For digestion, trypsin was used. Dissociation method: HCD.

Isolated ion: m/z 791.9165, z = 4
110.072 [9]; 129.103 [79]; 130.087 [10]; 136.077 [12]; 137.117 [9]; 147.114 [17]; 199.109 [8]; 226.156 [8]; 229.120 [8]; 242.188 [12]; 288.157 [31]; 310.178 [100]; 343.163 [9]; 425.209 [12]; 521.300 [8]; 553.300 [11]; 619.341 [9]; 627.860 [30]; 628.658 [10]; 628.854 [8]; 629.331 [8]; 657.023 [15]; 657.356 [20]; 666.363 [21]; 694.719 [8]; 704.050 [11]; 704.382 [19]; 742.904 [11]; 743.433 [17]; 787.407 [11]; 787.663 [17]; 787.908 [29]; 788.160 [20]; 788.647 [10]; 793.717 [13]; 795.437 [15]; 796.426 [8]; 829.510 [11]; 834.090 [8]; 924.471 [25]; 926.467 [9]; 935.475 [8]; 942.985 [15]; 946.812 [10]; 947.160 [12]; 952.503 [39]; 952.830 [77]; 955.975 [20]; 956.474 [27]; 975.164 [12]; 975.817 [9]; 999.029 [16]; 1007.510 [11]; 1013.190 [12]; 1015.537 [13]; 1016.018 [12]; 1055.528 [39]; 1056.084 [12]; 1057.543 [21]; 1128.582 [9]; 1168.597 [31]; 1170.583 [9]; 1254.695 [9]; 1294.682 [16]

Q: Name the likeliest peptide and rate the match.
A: {"KLETTKKPDNVPKC(cam)DEILMEEIKDYK": "99%"}

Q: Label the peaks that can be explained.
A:
147.114 y1 +K
310.178 y2 +Y
425.209 y3 +D
553.300 y4 +K
795.437 y6 +EI
924.471 y7 +E
1055.528 y8 +M
1168.597 y9 +L
955.975 y15^2
975.164 y24^3
242.188 b2 +KL
829.510 b7
521.300 b9^2 +PD
1254.695 b11 +NV
627.860 b11^2
628.658 b16^3
999.029 b17^2 +I
666.363 b17^3
704.050 b18^3 +L
952.503 b24^3
129.103 y1-H2O
130.087 y1-NH3
619.341 b11-NH3^2
787.407 p-H2O^4
787.663 p-NH3^4
226.156 int(KP)
136.077 Imm-Y
704.382 b18^3 isotope
787.908 p-NH3^4 isotope
788.160 p-NH3^4 2nd isotope
952.830 b24^3 isotope
956.474 y15^2 isotope

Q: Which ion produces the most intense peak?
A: The identity of the m/z 310.178 peak is y2: the last 2 residues (YK), charge 1+.

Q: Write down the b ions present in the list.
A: b2, b7, b9, b11, b16, b17, b18 and b24.